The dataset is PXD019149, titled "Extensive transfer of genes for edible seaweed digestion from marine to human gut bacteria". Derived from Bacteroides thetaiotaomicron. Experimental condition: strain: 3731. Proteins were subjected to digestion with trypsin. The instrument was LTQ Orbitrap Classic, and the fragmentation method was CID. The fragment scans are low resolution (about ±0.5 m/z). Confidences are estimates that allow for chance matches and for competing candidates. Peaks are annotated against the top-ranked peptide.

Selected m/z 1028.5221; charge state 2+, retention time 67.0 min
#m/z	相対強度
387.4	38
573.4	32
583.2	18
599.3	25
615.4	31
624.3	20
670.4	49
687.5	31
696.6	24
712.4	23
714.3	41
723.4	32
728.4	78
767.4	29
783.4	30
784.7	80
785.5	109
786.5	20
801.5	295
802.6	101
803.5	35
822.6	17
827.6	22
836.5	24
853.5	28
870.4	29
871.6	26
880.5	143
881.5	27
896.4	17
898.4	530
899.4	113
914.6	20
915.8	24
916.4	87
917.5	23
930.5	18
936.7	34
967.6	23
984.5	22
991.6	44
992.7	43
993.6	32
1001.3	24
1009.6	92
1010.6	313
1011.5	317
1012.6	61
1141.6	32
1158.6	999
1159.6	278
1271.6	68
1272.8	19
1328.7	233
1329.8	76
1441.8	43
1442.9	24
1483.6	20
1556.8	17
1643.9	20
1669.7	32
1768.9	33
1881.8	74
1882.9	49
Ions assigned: 387.4 y3; 573.4 y5; 615.4 b6; 670.4 y6-NH3; 687.5 y6; 712.4 y13-H2O++; 728.4 b7; 767.4 b8-H2O; 783.4 y7-H2O; 785.5 b8; 786.5 b8 13C; 801.5 y7; 802.6 y7 13C; 880.5 b9-H2O; 881.5 b9-H2O 13C; 898.4 b9; 899.4 b9 13C; 930.5 y8; 936.7 y17++; 1009.6 y9-H2O; 1011.5 b10-H2O; 1141.6 y10-NH3; 1158.6 y10; 1159.6 y10 13C; 1271.6 y11; 1272.8 y11 13C; 1328.7 y12; 1329.8 y12 13C; 1441.8 y13; 1442.9 y13 13C; 1556.8 y14; 1643.9 y15; 1669.7 b16; 1768.9 b17; 1881.8 b18; 1882.9 b18 13C
Proposed peptide: AIIDSDLGIMPENNGEVIR (0.99)
Calculated mass: 2055.0307 Da
Error: -0.5 ppm
Bond coverage: 14 of 18
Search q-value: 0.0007
Order taken from the database: A1-I2, I3-D4, M10-P11, G15-E16